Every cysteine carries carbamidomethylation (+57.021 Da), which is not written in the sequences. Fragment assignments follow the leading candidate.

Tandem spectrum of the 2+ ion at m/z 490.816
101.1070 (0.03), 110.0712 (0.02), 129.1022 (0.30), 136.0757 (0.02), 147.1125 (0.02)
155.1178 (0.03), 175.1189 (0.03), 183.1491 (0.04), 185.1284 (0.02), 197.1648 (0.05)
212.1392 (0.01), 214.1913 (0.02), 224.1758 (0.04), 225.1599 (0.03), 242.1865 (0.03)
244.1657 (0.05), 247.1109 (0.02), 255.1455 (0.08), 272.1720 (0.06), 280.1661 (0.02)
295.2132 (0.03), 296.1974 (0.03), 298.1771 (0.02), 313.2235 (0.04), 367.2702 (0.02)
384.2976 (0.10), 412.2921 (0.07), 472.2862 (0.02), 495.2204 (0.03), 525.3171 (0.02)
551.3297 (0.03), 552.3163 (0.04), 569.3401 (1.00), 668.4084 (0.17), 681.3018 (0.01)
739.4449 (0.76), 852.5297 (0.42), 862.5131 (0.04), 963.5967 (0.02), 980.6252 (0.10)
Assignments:
101.1070 → a1
175.1189 → y1
185.1284 → internal-LA
214.1913 → a2
224.1758 → b2-H2O
225.1599 → b2-NH3
242.1865 → b2
255.1455 → y2-NH3
272.1720 → y2
280.1661 → internal-VPT-H2O
295.2132 → b3-H2O
296.1974 → b3-NH3
298.1771 → internal-VPT
313.2235 → b3
384.2976 → a4
412.2921 → b4
472.2862 → y4
551.3297 → y5-H2O
552.3163 → y5-NH3
569.3401 → y5
668.4084 → y6
739.4449 → y7
852.5297 → y8
980.6252 → precursor
Candidate peptides: {"KLAVPTVPR": 0.99}
Calculated mass: 979.6179 Da
Intensity explained: 82%
Cleavages seen: 7 of 8
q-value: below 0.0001
Measured neutral mass: 979.617 Da
Order not fixed by the main ion series: T6-V7

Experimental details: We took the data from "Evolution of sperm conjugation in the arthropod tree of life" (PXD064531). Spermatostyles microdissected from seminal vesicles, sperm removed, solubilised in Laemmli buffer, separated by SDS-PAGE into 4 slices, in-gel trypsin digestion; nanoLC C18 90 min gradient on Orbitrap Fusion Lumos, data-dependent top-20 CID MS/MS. Recorded for this sample: organism: Cuerna striata; material: spermatostyles (pooled from several males); extract: SDS-PAGE gel slice, in-gel tryptic digest; fraction: gel slice 3. The sample was digested using trypsin. These spectra were measured on Orbitrap Fusion Lumos.